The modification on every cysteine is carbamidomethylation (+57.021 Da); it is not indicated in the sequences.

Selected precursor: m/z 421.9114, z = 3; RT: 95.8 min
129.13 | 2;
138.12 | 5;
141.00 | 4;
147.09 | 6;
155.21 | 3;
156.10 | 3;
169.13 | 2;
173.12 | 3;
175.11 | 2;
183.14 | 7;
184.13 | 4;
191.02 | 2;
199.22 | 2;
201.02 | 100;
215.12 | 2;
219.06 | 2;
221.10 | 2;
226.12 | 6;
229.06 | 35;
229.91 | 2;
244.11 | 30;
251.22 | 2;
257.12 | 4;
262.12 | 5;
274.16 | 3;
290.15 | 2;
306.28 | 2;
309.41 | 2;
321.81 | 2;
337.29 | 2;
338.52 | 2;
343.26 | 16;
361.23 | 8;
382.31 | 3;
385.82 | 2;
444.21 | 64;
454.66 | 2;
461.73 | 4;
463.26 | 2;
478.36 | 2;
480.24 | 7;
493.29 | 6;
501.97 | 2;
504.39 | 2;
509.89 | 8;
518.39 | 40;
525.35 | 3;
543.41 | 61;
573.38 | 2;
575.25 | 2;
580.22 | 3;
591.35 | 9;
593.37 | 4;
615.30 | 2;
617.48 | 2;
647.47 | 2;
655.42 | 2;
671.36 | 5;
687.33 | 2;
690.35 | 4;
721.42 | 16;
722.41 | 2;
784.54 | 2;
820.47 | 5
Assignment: DLNHLQVTVPK (prob. 99%)
Modifications: none
Calculated monoisotopic mass: 1262.6983 Da
Error: +11.1 ppm
Neutral mass: 1262.712 Da
Order taken from the database: D1-L2, N3-H4
Ion assignments: a2 at 201.02 | y4 at 444.21 | y5 at 543.41 | y9++ at 518.39 | b2 at 229.06 | y2 at 244.11 | y3 at 343.26 | b6 at 721.42 | b6++ at 361.23 | b4 at 480.24 | y1 at 147.09 | y6 at 671.36 | b7 at 820.47 | b5 at 593.37 | y5-H2O at 525.35 | b4-NH3 at 463.26 | y1-H2O at 129.13 | b6 isotope at 722.41 | y7 at 784.54

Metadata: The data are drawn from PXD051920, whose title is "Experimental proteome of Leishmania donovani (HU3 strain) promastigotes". Source organism: Leishmania donovani. Sample details: strain: HU3; material: promastigote cells; time: mid-logarithmic growth phase; medium: RPMI with 10% fetal bovine serum and hemin. enzyme=trypsin. The mass spectrometer was LTQ Orbitrap Velos. Fragment tolerance: 0.5 m/z.